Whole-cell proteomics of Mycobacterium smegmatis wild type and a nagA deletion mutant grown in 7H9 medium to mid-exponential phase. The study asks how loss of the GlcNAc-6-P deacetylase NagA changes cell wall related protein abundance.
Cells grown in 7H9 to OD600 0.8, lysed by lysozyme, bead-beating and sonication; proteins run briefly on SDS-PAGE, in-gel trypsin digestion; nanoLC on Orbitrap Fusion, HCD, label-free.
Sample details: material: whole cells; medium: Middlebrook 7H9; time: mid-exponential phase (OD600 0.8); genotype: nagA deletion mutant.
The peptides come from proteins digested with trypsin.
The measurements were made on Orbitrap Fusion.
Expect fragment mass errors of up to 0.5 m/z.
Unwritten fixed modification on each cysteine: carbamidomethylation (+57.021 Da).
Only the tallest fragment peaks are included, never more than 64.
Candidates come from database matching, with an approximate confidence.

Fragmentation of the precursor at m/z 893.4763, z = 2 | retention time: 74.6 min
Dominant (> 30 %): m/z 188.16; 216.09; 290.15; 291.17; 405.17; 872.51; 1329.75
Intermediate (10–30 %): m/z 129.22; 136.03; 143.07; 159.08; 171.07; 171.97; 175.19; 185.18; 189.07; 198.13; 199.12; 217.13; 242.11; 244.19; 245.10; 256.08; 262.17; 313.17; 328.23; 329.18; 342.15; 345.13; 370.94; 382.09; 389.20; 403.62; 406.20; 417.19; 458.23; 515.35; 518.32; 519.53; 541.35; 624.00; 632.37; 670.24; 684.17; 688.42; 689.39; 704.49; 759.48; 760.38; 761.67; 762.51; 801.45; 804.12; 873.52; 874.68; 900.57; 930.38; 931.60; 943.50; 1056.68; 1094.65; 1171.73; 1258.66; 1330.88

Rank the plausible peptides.
TNLQASDLAALGITNQR (confident, 99%)

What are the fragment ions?
175.19 -> y1, 188.16 -> a2, 198.13 -> b2-H2O, 199.12 -> b2-NH3, 216.09 -> b2, 329.18 -> b3, 417.19 -> y3, 518.32 -> y4, 688.42 -> y6, 689.39 -> y6 M+1, 801.45 -> y7, 872.51 -> y8, 873.52 -> y8 M+1, 943.50 -> y9, 1056.68 -> y10, 1171.73 -> y11, 1258.66 -> y12, 1329.75 -> y13, 1330.88 -> y13 M+1

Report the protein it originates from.
Glycerol kinase (glpK, I7GG85), residues 82 to 98.